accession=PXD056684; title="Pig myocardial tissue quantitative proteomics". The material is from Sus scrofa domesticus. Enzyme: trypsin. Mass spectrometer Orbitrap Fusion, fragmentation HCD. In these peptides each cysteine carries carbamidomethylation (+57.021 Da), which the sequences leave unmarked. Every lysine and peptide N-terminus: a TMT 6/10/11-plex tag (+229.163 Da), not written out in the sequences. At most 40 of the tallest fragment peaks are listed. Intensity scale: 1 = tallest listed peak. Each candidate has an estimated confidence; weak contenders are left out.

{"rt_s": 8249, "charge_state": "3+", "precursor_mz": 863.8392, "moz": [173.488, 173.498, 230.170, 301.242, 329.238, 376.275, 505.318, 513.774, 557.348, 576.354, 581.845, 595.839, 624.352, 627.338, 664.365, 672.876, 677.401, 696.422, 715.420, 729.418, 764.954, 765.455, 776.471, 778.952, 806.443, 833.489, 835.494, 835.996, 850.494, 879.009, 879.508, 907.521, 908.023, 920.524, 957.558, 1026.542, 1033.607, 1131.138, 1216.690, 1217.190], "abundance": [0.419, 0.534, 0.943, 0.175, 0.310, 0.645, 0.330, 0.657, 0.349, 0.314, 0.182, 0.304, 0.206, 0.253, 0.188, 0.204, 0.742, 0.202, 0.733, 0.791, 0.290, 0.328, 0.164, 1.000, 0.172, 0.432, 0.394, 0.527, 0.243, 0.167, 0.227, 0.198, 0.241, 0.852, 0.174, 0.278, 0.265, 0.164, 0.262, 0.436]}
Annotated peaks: 376.275 is y1; 505.318 is y2; 576.354 is y3; 677.401 is y4; 776.471 is y5; 833.489 is y6; 920.524 is y7; 1033.607 is y8; 1131.138 is y20++; 329.238 is b1; 557.348 is b3; 595.839 is b9++; 624.352 is b10++; 672.876 is b11++; 729.418 is b12++; 778.952 is b13++; 835.494 is b14++; 879.009 is b15++; 907.521 is b16++; 696.422 is b4-NH3; 850.494 is b6-NH3; 664.365 is b11-NH3++; 301.242 is a1; 230.170 is whole tag; 835.996 is b14++ M+1; 879.508 is b15++ M+1; 908.023 is b16++ M+1
Best match: VLDRPGPPEGPIVISGVTAEK
ID confidence: 0.99
Bond coverage: 14 of 20
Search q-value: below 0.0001
Stretches of unproven order: L2-D3, R4-E9